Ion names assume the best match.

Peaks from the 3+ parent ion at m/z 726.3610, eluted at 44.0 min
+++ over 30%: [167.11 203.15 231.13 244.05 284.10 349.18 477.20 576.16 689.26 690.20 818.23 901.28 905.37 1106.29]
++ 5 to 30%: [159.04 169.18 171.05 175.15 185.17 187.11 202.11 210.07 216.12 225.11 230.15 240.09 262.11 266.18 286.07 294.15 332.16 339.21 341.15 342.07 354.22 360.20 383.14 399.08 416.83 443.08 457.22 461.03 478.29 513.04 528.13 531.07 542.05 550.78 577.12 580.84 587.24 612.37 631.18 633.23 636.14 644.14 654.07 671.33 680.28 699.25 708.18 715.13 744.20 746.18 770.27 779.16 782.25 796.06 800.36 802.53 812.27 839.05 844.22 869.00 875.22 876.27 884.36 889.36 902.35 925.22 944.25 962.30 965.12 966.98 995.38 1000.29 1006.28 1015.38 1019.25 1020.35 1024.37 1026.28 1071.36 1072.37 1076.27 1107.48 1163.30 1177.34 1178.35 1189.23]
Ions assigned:
262.11  y2 +SR
349.18  y3 +S
477.20  y4 +Q
576.16  y5 +V
689.26  y6 +L
818.23  y7 +E
905.37  y8 +S
1019.25  y9 +N
1106.29  y10 +S
1177.34  y11 +A
796.06  y14++ +KE(+57.02)V
231.13  b2 +TE
587.24  b5 +ELN
715.13  b6 +K
901.28  b7 +E(+57.02)
1000.29  b8 +V
1071.36  b9 +A
680.28  b12++ +SNS
800.36  y7-H2O
203.15  a2
175.15  y1 or y3++
671.33  b12-H2O++ or y6-H2O
478.29  y4 iso1
577.12  y5 iso1
690.20  y6 iso1
902.35  b7 iso1
1107.48  y10 iso1
1178.35  y11 iso1
First choice: TEELNKE(+57.02)VASNSELVQSSR - 0.45 or TEELNK(+57.02)EVASNSELVQSSR - 0.25
Same sequence; the site is what is uncertain.
Neutral mass: 2176.061 Da

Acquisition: Origin (species): Plasmodium berghei ANKA. The digestion used trypsin. The data come from Orbitrap Fusion Lumos. Fragments were measured at unit resolution, so match them within 0.5 m/z.